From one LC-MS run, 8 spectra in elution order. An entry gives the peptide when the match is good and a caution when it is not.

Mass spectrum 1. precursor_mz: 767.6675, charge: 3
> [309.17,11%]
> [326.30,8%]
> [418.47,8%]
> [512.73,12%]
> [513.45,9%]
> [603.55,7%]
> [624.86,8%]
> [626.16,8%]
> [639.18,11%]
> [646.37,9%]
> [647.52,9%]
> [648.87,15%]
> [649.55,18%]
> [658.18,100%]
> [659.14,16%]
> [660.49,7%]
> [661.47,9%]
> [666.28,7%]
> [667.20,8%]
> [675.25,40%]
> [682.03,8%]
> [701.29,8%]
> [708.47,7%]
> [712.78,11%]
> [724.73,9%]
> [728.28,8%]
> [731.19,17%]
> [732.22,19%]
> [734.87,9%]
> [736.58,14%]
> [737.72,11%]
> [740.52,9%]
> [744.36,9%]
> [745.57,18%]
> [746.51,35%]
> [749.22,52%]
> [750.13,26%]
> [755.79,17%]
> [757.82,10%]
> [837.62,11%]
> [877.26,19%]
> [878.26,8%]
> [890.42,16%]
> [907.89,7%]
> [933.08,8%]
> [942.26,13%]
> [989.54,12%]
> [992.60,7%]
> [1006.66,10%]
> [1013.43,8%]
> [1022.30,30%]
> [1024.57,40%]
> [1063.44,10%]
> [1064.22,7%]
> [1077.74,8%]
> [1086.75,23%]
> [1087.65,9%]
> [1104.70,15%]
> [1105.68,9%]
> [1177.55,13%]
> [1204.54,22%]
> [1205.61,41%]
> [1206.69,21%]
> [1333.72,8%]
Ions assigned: 675.25: y5; 746.51: y6 +A; 877.26: y7 +M; 1024.57: y8 +F; 512.73: y8²⁺; 734.87: y13²⁺; 942.26: y17²⁺; 1022.30: y18²⁺ +C(cam); 1086.75: y19²⁺ +E; 731.19: b6; 992.60: b8 +TC(cam); 1177.55: b11 +AGG; 639.18: b12²⁺ +V; 712.78: b13²⁺ +F; 728.28: y6-H2O; 1063.44: b9 or b19²⁺; 878.26: y7 M+1
Best candidate: KEC(cam)PSETC(cam)AGGVFMATHFDR isolated at M+1 (confident)
Stretches of unproven order: P4-E6, A9-G11, T16-R20

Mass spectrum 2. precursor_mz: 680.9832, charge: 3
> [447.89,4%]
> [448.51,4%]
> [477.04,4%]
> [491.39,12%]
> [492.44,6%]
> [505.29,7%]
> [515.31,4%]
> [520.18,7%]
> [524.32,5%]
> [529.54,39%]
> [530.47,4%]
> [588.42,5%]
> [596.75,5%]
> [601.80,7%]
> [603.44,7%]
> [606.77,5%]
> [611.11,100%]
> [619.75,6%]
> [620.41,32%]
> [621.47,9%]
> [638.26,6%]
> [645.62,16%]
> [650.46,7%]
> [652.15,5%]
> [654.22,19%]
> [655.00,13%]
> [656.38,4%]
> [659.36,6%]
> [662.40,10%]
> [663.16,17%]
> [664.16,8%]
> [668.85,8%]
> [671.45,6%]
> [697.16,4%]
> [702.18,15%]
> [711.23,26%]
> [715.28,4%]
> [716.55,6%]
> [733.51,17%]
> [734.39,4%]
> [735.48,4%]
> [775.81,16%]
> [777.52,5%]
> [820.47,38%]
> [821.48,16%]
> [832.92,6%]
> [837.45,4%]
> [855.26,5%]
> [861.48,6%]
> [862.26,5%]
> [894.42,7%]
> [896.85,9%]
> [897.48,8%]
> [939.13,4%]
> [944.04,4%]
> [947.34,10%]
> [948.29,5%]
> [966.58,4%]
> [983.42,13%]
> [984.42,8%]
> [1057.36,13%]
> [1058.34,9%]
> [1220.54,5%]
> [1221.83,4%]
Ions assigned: 820.47: y8; 983.42: y9 +Y; 638.26: y11²⁺ +EY; 650.46: b5; 894.42: b7 +DE; 1057.36: b8 +Y; 529.54: b8²⁺; 1220.54: b9 +Y; 611.11: b9²⁺; 896.85: b15²⁺; 947.34: b16²⁺ +T; 620.41: y16-H2O³⁺; 821.48: y8 M+1; 984.42: y9 M+1; 1058.34: b8 M+1
Best candidate: YHHVIDEYYAIEDGSTK isolated at M+1 (confident)
Stretches of unproven order: Y1-I5, A10-S15

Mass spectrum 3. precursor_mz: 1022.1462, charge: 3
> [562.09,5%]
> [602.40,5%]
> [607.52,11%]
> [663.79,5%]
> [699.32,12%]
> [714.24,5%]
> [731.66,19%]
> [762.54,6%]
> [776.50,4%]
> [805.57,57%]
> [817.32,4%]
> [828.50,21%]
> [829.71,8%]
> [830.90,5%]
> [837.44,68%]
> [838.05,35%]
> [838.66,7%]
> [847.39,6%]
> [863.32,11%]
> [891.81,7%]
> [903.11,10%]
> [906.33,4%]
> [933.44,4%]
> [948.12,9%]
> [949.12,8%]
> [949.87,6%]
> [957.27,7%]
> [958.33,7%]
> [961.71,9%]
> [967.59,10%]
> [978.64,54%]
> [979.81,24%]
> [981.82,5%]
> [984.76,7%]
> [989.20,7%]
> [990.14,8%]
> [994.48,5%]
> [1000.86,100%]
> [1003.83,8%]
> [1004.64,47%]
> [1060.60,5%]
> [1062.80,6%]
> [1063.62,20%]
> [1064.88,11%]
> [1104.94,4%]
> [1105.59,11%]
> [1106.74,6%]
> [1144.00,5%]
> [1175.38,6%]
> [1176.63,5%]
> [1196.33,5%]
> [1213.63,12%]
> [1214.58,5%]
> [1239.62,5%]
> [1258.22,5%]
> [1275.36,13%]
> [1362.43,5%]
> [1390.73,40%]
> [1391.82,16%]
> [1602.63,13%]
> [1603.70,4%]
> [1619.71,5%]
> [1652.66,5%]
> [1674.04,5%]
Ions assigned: 602.40: y4; 828.50: y6 +PE; 1213.63: y9 +PC(cam)K; 607.52: y9²⁺; 837.44: y13²⁺; 1239.62: y20²⁺; 1105.59: b9; 1390.73: b12 +GID; 1602.63: b14 +PD; 961.71: b24³⁺; 731.66: y11²⁺ or y5; 1106.74: b9 M+1; 1214.58: y9 M+1; 1391.82: b12 M+1; 1603.70: b14 M+1
Best candidate: LSQEQKDYLGIDPDTM(ox)PC(cam)KPETYRY isolated at M+1 (fairly confident)
Stretches of unproven order: L1-Q5, K6-L9, G10-D12, P13-D14, T15-M16, P17-K19, P20-E21, T22-R24

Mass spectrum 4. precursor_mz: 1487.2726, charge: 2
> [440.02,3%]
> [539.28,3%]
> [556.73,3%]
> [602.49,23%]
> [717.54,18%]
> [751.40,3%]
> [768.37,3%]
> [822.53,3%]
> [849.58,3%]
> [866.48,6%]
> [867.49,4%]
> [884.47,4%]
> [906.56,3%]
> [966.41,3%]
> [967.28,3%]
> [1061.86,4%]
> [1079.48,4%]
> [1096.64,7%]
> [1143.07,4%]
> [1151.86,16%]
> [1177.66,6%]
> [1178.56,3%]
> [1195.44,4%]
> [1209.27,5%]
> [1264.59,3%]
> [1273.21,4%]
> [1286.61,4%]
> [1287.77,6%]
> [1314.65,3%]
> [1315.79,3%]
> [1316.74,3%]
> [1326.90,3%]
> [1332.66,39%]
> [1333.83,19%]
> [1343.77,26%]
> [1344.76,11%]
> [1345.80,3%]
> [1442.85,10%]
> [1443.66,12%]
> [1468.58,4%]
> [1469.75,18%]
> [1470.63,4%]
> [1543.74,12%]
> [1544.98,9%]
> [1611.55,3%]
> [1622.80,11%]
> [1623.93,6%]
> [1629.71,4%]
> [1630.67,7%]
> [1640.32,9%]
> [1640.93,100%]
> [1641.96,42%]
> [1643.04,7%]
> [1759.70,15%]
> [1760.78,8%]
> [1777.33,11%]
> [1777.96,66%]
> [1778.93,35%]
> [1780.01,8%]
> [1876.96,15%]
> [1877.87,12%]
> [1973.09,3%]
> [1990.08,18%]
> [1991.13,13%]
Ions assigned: 602.49: y6; 717.54: y7 +D; 1286.61: y12; 1343.77: y13 +G; 1442.85: y14 +V; 1543.74: y15 +T; 1640.93: y16 +P; 1777.96: y17 +H; 1876.96: y18 +V; 1990.08: y19 +L; 1151.86: y22²⁺ +NVV; 1273.21: y24²⁺ +EN; 1443.66: y28²⁺; 884.47: b9; 1096.64: b11 +VL; 1332.66: b13 +VH; 1622.80: y16-H2O; 1973.09: y19-NH3; 539.28: b6-H2O; 768.37: b8-NH3; 866.48: b9-H2O; 1177.66: b12-H2O; 1315.79: b13-NH3; 1178.56: b12-H2O M+1; 1316.74: b13-NH3 M+1; 1333.83: b13 M+1; 1344.76: y13 M+1; 1641.96: y16 M+1; 1778.93: y17 M+1; 1877.87: y18 M+1; 1991.13: y19 M+1
Best candidate: SAAVVENNVVLVHPTVGPTQQDDISGAVR isolated at M+1 (fairly confident)
Stretches of unproven order: A2-V5, E6-N7, N8-V9, P18-D22, I24-R29

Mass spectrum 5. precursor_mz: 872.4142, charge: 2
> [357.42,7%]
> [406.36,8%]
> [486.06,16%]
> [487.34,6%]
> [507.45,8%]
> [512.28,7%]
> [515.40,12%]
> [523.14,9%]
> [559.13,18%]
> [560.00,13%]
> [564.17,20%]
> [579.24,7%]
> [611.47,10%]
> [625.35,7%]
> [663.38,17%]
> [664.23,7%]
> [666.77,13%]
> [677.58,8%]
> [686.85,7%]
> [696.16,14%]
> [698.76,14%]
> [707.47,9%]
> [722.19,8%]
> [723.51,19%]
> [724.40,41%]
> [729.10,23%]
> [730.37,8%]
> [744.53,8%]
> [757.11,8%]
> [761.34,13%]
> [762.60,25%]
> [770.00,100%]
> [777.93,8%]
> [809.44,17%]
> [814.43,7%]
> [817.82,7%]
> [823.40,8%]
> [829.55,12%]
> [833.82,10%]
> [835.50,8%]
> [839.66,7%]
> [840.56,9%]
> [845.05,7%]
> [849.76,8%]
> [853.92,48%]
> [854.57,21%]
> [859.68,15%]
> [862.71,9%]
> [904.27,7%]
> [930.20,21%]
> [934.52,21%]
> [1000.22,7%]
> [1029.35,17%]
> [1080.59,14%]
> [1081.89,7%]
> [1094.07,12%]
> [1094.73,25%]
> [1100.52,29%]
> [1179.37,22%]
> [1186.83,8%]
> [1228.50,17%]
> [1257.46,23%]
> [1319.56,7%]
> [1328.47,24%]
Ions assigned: 406.36: y4; 507.45: y5 +T; 564.17: y6 +G; 663.38: y7 +V; 762.60: y8 +V; 934.52: y10 +GD; 1094.73: y11 +C(cam); 1257.46: y12 +Y; 1328.47: y13 +A; 770.00: y15²⁺ +PL; 809.44: b7; 1080.59: b10 +GDV; 744.53: y8-H2O; 1319.56: b13-H2O; 664.23: y7 M+1
Best candidate: GFPLAYC(cam)GDVVGTGSSR isolated at M+1 (confident)
Stretches of unproven order: G1-F2, P3-L4, G8-D9, G14-R17

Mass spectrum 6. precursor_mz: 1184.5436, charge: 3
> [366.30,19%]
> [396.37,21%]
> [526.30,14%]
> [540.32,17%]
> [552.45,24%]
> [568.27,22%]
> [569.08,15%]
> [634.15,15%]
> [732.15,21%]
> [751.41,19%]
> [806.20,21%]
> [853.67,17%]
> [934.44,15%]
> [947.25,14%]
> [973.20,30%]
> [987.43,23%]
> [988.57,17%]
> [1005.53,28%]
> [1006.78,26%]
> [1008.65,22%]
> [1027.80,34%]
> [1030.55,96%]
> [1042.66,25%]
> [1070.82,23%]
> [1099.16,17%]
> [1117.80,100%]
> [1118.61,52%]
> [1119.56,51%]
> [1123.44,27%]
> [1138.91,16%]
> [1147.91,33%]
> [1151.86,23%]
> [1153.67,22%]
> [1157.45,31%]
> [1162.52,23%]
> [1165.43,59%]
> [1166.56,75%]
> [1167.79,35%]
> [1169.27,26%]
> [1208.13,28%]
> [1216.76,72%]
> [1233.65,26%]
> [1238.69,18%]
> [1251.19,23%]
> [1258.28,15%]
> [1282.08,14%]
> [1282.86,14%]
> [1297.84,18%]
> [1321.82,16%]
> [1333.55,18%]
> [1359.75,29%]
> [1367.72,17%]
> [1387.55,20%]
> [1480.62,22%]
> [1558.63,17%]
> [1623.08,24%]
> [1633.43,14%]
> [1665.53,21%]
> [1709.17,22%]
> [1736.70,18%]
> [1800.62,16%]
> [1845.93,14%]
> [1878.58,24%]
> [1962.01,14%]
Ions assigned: 1030.55: y9; 1117.80: y10 +S; 1558.63: y14; 1216.76: b22²⁺; 1359.75: b25²⁺ +SPT; 987.43: b18-H2O²⁺; 1208.13: b22-H2O²⁺; 1118.61: y10 M+1
Best candidate: IADDGKEMIMPGDDC(cam)TLEVTLQSPTPM(ox)NEGLR isolated at M+2 (tentative)

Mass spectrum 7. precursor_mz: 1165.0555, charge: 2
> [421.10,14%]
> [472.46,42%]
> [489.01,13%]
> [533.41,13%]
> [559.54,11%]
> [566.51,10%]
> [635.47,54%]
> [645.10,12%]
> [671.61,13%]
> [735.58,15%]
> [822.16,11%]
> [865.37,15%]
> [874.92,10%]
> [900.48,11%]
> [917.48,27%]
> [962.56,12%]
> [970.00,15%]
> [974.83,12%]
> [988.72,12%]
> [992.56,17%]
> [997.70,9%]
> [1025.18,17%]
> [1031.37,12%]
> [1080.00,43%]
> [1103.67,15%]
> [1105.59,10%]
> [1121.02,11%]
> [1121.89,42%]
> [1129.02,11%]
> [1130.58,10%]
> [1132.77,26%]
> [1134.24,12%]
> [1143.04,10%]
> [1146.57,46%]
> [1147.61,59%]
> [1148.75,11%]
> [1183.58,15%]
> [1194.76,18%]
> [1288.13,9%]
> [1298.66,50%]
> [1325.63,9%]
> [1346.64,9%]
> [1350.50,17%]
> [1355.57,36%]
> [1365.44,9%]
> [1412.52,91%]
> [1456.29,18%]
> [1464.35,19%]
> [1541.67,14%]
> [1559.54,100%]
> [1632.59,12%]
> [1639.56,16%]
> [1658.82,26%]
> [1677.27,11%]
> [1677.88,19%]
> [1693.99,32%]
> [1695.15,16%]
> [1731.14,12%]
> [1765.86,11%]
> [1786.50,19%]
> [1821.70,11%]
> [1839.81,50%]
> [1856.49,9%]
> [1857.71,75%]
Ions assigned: 472.46: y4; 635.47: y5 +Y; 865.37: y7 +TE; 1183.58: y10 +GFN; 1298.66: y11 +N(deam); 1355.57: y12 +G; 1412.52: y13 +G; 1559.54: y14 +F; 1658.82: y15 +V; 1080.00: y20²⁺; 917.48: b9; 1031.37: b11 +GG; 1146.57: b12 +N(deam); 1350.50: b14 +GF; 1857.71: b18; 1541.67: y14-H2O; 900.48: b9-NH3; 1839.81: b18-H2O
Best candidate: VASDAVQVFGGN(deam)GFNTEYPVEK (confident)
Stretches of unproven order: V1-A2, S3-Q7, G13-F14, T16-E17, P19-K22

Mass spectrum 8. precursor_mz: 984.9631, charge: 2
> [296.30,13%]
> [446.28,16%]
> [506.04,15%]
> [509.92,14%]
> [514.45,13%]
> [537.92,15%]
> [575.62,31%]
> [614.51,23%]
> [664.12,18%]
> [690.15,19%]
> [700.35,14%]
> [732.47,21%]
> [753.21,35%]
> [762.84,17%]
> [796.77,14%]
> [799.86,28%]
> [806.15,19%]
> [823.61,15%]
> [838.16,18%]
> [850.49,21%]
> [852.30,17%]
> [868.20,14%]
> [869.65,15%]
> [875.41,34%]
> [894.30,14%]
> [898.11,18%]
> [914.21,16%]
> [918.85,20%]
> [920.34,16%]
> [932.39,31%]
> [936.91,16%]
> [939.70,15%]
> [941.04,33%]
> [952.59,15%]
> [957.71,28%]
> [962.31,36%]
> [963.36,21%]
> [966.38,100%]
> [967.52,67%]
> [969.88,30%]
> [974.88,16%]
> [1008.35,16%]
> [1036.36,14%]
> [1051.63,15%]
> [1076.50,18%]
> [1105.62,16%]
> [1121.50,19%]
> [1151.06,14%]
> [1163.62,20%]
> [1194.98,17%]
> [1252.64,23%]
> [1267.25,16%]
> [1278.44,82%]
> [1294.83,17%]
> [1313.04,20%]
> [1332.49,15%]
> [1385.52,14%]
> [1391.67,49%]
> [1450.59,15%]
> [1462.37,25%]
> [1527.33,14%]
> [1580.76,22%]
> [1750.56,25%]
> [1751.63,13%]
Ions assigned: 732.47: y7; 932.39: y9 +EA; 1278.44: y12 +C(cam)AD; 1391.67: y13 +I; 1462.37: y14 +A; 506.04: b5; 690.15: b7 +AI; 850.49: b8 +C(cam); 1036.36: b10 +AD; 1580.76: b15; 1750.56: b17 +AV; 1751.63: b17 M+1
Best candidate: GGLMFAIC(cam)ADEASQEAVAK isolated at M+1 (tentative)

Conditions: The study examines how salt (NaCl) concentration in the growth medium affects squalene metabolism in the thraustochytrid Thraustochytrium sp. ATCC 26185. Cells grown at 0 and 5 g/L NaCl were harvested at the point of highest specific squalene productivity and compared by fractionated proteomics. Sample conditions: organism: Thraustochytrium sp; strain: ATCC 26185; material: cells; treatment: NaCl 0 g/L. The sample was digested using trypsin. Fragmented by CID. Expect fragment mass errors of up to 0.5 m/z.